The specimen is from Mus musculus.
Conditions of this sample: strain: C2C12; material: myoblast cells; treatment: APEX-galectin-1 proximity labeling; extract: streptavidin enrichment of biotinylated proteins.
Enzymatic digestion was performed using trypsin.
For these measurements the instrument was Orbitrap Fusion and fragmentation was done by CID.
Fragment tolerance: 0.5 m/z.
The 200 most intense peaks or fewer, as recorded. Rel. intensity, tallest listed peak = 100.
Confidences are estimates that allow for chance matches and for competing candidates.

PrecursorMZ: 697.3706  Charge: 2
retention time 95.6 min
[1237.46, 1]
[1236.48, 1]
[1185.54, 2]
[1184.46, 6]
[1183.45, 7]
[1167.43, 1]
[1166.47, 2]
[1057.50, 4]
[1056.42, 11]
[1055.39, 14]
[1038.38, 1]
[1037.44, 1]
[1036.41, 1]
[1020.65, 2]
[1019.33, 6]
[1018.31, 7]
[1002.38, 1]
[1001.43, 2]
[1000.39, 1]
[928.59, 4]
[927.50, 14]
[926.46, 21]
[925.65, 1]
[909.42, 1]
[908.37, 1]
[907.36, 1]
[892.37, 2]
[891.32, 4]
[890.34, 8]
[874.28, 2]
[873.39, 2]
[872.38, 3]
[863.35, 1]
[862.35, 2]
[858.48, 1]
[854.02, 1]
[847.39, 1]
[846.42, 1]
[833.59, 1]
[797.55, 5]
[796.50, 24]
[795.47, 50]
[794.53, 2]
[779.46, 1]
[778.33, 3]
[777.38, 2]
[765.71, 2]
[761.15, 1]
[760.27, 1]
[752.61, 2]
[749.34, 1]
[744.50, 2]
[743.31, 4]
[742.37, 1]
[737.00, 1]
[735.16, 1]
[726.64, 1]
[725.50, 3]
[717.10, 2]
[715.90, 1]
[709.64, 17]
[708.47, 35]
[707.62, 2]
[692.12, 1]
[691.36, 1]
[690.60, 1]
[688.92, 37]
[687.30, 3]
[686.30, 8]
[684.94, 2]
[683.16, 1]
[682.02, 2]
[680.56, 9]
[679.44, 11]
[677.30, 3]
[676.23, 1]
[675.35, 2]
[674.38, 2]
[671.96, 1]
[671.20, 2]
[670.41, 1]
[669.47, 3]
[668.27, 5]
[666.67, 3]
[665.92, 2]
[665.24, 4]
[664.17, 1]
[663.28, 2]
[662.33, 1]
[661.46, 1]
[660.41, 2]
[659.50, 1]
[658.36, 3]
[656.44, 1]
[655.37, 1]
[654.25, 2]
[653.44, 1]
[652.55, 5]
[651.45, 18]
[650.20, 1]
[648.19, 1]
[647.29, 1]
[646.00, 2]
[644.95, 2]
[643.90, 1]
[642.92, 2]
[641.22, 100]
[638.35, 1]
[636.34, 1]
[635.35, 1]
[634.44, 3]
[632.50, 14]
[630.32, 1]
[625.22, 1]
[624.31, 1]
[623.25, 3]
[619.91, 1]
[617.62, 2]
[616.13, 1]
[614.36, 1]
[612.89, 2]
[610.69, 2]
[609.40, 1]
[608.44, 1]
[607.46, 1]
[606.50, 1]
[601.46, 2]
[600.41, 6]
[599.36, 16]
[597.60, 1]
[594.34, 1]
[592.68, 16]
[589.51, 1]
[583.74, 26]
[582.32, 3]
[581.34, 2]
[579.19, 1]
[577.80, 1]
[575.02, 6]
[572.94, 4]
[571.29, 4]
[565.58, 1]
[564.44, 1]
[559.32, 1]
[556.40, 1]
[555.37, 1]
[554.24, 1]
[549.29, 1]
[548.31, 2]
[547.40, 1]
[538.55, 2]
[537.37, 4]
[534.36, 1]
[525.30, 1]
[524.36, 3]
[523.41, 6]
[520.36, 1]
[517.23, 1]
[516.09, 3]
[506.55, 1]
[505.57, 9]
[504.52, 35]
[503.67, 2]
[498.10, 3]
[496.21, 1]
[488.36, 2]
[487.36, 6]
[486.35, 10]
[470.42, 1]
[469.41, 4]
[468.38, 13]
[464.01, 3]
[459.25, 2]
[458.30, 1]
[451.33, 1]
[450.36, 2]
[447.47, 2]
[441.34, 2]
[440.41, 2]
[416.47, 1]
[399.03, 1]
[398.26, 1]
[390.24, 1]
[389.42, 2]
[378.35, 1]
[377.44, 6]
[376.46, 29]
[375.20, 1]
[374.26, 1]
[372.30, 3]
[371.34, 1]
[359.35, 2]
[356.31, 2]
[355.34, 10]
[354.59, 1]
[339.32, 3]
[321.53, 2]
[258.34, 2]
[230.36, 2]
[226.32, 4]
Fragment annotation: 376.46: y1 +K[TMT6plex] | 504.52: y2 +Q | 651.45: y3 +F | 708.47: y4 +G | 795.47: y5 +S | 926.46: y6 +M | 1055.39: y7 +E | 592.68: y8^2 +Q | 641.22: y9^2 +P | 339.32: b3 +LPQ | 468.38: b4 +E | 599.36: b5 +M | 686.30: b6 +S | 743.31: b7 +G | 890.34: b8 +F | 486.35: y2-H2O | 634.44: y3-NH3 | 581.34: b5-H2O | 582.32: b5-NH3 | 668.27: b6-H2O | 725.50: b7-H2O | 872.38: b8-H2O | 440.41: a4 | 377.44: y1 isotope | 469.41: b4 isotope | 505.57: y2 isotope | 600.41: b5 isotope | 635.35: y3-NH3 isotope | 652.55: y3 isotope | 687.30: b6 isotope | 709.64: y4 isotope | 726.64: b7-H2O isotope | 744.50: b7 isotope | 796.50: y5 isotope | 873.39: b8-H2O isotope | 891.32: b8 isotope | 927.50: y6 isotope | 1056.42: y7 isotope
Sequence: LPQEMSGFQK[TMT6plex]
Estimated probability: 99%
Modified residues: a TMT 6/10/11-plex tag on K10
Calculated mass: 1392.7274 Da
Error: -0.6 ppm
Matched intensity: 57%
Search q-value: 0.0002
From protein: Complement component receptor 1-like protein (Cr1l, Q64735)
Measured neutral mass: 1392.727 Da
Order taken from the database: none